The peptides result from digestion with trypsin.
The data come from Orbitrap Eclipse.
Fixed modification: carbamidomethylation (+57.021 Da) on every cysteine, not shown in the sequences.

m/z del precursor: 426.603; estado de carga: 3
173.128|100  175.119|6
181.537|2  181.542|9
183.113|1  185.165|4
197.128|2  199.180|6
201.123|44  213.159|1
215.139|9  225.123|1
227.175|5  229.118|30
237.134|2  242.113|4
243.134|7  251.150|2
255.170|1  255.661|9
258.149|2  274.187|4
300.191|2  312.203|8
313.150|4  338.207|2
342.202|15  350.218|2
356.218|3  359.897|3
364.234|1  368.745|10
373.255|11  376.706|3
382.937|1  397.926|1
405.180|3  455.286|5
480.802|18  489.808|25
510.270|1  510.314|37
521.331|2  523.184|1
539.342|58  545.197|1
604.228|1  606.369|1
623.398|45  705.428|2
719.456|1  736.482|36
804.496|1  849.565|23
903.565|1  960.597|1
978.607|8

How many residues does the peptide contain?
Its length is 11 residues.

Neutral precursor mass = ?
That works out to 1276.787 Da: (m/z − 1.00728) × 3.

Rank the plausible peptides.
SLVEIILHVVR
Confidence: firm
Also possible: nothing close

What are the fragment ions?
- 173.13: a2
- 175.12: y1
- 183.11: b2-H2O
- 185.17: int. LV-CO
- 199.18: int. II-CO
- 201.12: b2
- 213.16: int. LV
- 215.14: int. EI-CO
- 225.12: int. EI-H2O
- 227.18: int. II
- 229.12: int. VE
- 237.13: int. HV
- 243.13: int. EI
- 251.15: int. LH
- 255.66: y4^2
- 274.19: y2
- 300.19: b3
- 312.20: y5^2
- 338.21: int. EII-H2O
- 342.20: int. LVE
- 350.22: int. LHV
- 356.22: int. EII
- 359.90: y9^3
- 364.23: int. ILH
- 368.75: y6^2
- 373.26: y3
- 455.29: int. LVEI
- 480.80: y8-H2O^2
- 489.81: y8^2
- 510.31: y4
- 539.34: y9^2
- 606.37: y5-NH3
- 623.40: y5
- 719.46: y6-NH3
- 736.48: y6
- 849.57: y7
- 960.60: y8-H2O
- 978.61: y8